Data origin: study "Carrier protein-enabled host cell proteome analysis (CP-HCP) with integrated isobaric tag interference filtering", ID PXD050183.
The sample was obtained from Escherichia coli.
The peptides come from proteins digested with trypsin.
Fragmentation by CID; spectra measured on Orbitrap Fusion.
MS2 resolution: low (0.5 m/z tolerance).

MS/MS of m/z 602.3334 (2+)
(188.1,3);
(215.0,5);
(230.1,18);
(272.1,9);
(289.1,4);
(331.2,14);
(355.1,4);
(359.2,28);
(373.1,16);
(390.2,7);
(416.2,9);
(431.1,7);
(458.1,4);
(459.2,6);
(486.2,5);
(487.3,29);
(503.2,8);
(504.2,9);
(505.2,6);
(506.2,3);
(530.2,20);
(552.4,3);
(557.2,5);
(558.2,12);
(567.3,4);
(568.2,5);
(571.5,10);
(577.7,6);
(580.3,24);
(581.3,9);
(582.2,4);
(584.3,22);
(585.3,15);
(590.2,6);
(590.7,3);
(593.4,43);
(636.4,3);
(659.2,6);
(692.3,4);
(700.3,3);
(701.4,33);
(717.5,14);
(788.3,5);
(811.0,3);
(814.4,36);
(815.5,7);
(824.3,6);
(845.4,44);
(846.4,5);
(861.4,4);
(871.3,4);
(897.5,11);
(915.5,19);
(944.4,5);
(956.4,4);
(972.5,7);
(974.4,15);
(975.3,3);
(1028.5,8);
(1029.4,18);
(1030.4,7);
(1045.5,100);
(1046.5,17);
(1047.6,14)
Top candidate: [TMT6plex]-EGADVLTGGR
Estimated probability: 0.99
Mods: a TMT 6/10/11-plex tag on the N-terminus | Molecular formula: C47[13C]4H87N14[15N]O18 | Matched intensity: 52% | Bonds covered: 8 of 9 | From protein: Aldehyde dehydrogenase B (aldB, P37685) | Protein positions: 368-377 | Organism: Escherichia coli | Observed mass: 1202.652 Da
Labelled peaks:
845.4,y9
593.4,prec-H2O 2+
814.4,b6
701.4,b5
487.3,b3
359.2,b1
584.3,b4-H2O
915.5,b7
1029.4,b9
373.1,y4-NH3
717.5,y7
331.2,a1
897.5,b7-H2O
416.2,b2
272.1,y3-NH3
503.2,y5
1030.4,b9 iso1
972.5,b8
815.5,b6 iso1
390.2,y4
459.2,a3
846.4,y9 iso1
486.2,y5-NH3
788.3,y8
289.1,y3
700.3,y7-NH3